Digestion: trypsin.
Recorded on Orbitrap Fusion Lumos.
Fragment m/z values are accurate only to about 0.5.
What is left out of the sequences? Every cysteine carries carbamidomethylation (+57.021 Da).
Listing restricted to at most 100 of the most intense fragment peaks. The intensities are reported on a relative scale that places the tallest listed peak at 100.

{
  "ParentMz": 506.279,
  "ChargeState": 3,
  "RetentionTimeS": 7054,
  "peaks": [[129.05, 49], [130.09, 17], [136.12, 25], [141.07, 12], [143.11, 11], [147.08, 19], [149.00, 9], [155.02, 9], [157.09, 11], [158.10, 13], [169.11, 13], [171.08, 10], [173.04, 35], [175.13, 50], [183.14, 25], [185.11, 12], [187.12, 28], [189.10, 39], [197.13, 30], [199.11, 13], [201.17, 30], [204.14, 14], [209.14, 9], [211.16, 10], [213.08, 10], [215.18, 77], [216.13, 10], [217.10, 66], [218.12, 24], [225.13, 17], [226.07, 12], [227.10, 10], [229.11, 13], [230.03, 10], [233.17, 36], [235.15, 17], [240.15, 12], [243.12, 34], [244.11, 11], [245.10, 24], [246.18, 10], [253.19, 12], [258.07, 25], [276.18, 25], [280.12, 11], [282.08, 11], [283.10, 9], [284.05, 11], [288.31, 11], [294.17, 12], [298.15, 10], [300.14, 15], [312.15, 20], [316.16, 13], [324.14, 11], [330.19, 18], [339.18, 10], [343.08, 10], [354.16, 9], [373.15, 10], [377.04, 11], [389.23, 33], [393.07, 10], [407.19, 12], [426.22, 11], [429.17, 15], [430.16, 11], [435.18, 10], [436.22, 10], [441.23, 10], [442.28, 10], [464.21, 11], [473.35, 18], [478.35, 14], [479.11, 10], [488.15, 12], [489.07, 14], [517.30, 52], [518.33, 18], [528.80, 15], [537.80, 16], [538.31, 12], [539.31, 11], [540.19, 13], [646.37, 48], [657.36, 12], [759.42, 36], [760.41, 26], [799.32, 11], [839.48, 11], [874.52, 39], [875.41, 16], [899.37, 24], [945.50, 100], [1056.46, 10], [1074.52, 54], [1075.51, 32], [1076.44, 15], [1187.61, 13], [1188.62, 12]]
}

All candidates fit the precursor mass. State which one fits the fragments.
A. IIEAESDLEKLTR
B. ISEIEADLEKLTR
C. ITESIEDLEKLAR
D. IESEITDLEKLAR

It is B, ISEIEADLEKLTR. Matched fragment ions of the b and y series: 9 for A, 15 for B, 4 for C and 8 for D.

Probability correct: 99%
Peak annotations: 157.09 [y1-H2O] | 158.10 [y1-NH3] | 173.04 [a2] | 175.13 [y1] | 183.14 [b2-H2O] | 201.17 [b2] | 276.18 [y2] | 312.15 [b3-H2O] | 330.19 [b3] | 389.23 [y3] | 473.35 [y8++] | 517.30 [y4] | 518.33 [y4 iso1] | 537.80 [y9++] | 646.37 [y5] | 759.42 [y6] | 874.52 [y7] | 875.41 [y7 iso1] | 945.50 [y8] | 1074.52 [y9] | 1075.51 [y9 iso1] | 1187.61 [y10] | 1188.62 [y10 iso1]